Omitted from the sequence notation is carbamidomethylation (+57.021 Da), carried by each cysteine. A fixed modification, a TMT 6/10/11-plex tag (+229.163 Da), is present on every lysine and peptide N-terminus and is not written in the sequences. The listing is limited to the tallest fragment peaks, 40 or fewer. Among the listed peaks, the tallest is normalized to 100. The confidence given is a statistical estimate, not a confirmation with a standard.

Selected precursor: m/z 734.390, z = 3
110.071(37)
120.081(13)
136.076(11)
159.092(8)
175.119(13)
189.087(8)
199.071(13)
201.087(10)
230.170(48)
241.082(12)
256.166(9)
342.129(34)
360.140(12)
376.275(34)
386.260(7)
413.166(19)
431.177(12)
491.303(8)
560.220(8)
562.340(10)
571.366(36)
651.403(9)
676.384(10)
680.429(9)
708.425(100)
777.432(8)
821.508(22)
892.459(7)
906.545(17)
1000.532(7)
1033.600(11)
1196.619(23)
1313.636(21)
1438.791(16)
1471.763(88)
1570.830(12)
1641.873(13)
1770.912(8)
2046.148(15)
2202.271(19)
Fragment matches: y1 +K 376.275; y2 +D 491.303; y3 +A 562.340; y4 +N 676.384; y5 +T 777.432; y6 +D 892.459; b3 +VIE 571.366; b4 +H 708.425; b5 +I 821.508; b8 +MED 1196.619; a4 680.429; H immonium 110.071; whole tag 230.170
Peptide matches:
  VIEHIMEDLDTNADK: 0.99
Theoretical neutral mass: 2200.1451 Da; Matched intensity: 45%; Bond coverage: 10 of 14; Protein match: Protein S100-A9 (S100A9, P06702); Residues: 58-72; Protein's organism: Homo sapiens; Neutral mass: 2200.148 Da

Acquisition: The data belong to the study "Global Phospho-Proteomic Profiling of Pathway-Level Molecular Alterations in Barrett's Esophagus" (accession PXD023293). Sample organism: Homo sapiens. Sample conditions: material: esophageal biopsy; multiplexed: Barrett's esophagus, paired adjacent normal and non-Barrett's control biopsies. Protease used: trypsin. Data acquired on Q Exactive HF-X. Fragment peaks have been charge-reduced to 1+ wherever their charge could be determined.